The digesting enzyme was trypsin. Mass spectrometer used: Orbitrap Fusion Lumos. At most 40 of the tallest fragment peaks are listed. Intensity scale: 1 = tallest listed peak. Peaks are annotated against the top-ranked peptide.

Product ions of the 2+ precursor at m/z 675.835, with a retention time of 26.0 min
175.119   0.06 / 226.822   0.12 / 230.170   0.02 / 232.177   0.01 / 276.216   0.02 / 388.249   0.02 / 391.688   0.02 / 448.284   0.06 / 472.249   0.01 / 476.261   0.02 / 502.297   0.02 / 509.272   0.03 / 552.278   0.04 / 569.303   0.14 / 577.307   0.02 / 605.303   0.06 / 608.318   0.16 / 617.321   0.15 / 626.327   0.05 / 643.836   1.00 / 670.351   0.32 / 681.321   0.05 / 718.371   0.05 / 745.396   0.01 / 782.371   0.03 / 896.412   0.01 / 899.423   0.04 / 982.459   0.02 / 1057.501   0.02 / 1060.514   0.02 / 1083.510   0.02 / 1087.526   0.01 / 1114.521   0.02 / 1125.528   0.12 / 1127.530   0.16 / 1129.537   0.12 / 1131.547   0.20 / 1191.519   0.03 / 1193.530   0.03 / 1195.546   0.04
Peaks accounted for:
175.119  y1
472.249  y4
502.297  b2-CH4SO
552.278  y5-NH3
569.303  y5
617.321  b3-CH4SO
643.836  precursor-CH4SO²⁺
670.351  y6
681.321  b3
718.371  b4-CH4SO
782.371  b4
899.423  y8
Candidate: [+304.2071]-M[+15.9949]NDTPPAER
ID confidence: confident
Mods: a TMTpro tag on the N-terminus and oxidation on M1; Formula: C49[13C]7H92N14[15N]2O20S; Share of listed intensity explained: 58%; Stretches of unproven order: N2-D3, P6-E8